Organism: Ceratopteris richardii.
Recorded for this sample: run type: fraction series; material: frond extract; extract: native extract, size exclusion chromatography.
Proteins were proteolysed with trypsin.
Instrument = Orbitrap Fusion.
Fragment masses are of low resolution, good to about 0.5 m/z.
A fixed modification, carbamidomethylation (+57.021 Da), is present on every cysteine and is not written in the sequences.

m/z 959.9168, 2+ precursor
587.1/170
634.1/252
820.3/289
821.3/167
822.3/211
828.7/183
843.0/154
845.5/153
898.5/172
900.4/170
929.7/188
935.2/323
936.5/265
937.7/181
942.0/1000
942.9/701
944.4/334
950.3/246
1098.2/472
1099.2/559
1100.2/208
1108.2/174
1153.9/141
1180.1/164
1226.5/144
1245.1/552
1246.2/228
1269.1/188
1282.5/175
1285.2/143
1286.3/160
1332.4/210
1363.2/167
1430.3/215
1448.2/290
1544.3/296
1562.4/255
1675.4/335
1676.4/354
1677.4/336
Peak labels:
- y5, 634.1
- y6, 820.3
- y7, 935.2
- y8, 1098.2
- y10, 1332.4
- y12, 1562.4
- b5, 587.1
- b9, 1099.2
- b10, 1285.2
- b13, 1675.4
- y11-NH3, 1430.3
- b12-NH3, 1544.3
- y6 iso1, 821.3
- b9 iso1, 1100.2
Possible peptides: {"NQNDDSFYDWLYNPK": "very strong"}
Formula: C87H115N21O29
Monoisotopic mass: 1917.8170 Da
Mass error: +1.1 ppm
Protein match: FAD-binding domain-containing protein (KP509_31G037200, A0A8T2QXV4)
Location: 375-389
Species: Ceratopteris richardii